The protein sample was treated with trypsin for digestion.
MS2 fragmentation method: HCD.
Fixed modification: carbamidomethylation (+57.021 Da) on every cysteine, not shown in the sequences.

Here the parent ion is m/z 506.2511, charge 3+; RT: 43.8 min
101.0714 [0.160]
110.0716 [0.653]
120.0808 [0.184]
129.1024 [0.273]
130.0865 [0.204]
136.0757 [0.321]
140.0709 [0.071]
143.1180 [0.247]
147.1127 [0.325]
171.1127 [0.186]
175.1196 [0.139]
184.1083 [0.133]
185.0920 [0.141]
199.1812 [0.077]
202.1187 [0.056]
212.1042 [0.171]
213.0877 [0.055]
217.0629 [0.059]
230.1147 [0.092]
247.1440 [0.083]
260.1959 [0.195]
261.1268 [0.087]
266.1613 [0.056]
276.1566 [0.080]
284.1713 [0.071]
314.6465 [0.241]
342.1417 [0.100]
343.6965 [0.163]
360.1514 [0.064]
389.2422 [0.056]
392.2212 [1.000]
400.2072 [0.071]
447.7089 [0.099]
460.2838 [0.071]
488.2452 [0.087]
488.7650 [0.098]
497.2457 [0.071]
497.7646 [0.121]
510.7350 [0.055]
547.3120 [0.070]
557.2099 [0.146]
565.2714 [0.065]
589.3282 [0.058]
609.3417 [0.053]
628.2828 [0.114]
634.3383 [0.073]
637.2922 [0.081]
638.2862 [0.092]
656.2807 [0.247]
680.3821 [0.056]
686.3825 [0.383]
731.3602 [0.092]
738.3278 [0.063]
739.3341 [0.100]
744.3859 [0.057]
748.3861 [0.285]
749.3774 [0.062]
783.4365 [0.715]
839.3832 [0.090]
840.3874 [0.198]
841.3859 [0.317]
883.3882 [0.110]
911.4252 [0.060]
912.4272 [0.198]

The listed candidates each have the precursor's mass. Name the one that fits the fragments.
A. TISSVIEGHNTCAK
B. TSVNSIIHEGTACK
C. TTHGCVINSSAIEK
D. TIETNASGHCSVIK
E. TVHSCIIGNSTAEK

C, that is, TTHGCVINSSAIEK. b and y ions that find a matching peak: 1 for A, 1 for B, 9 for C, 3 for D and 2 for E.

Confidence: 99%
Matched peaks:
- 110.0716: imm H
- 129.1024: y1-H2O
- 130.0865: y1-NH3
- 147.1127: y1
- 185.0920: b2-H2O
- 276.1566: y2
- 360.1514: internal-NSSA
- 389.2422: y3
- 460.2838: y4
- 547.3120: y5
- 557.2099: b5
- 634.3383: y6
- 656.2807: b6
- 731.3602: y7-NH3
- 748.3861: y7